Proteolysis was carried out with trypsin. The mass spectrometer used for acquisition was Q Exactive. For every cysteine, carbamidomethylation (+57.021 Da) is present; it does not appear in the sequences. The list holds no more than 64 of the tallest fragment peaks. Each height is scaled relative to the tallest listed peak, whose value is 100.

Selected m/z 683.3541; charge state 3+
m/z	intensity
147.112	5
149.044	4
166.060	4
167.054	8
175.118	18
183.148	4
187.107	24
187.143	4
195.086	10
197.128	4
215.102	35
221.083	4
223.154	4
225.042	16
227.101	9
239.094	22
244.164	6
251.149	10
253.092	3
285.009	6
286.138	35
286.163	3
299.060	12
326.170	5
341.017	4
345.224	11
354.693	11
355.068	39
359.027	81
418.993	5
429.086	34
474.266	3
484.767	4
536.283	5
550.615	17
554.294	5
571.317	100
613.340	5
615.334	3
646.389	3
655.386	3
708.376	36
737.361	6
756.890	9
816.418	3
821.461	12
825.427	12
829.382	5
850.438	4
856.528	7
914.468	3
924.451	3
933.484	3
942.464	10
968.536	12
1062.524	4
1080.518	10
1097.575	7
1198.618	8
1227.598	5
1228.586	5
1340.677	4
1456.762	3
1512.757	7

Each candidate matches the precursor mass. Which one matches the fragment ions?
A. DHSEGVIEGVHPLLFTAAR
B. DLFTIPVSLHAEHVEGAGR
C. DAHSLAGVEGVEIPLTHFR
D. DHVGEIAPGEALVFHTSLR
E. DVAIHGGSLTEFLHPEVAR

E
Matches among the b and y ions: 2 for A, 2 for B, 1 for C, 4 for D and 23 for E.

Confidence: confident
Assigned peaks: 175.118 y1 +R, 345.224 y3 +VA, 474.266 y4 +E, 571.317 y5 +P, 286.163 y5 2+, 708.376 y6 +H, 354.693 y6 2+, 821.461 y7 +L, 968.536 y8 +F, 484.767 y8 2+, 1097.575 y9 +E, 1198.618 y10 +T, 1512.757 y14, 756.890 y14 2+, 825.427 y15 2+ +H, 215.102 b2 +DV, 286.138 b3 +A, 536.283 b5 +IH, 737.361 b8 +GGS, 850.438 b9 +L, 1080.518 b11 +TE, 1227.598 b12 +F, 1340.677 b13 +L, 554.294 y5-NH3, 816.418 y15-H2O 2+, 933.484 b10-H2O, 1062.524 b11-H2O, 187.107 a2, 195.086 int(HG), 223.154 int(IH-CO), 227.101 int(PE), 251.149 int(IH), 326.170 int(PEV)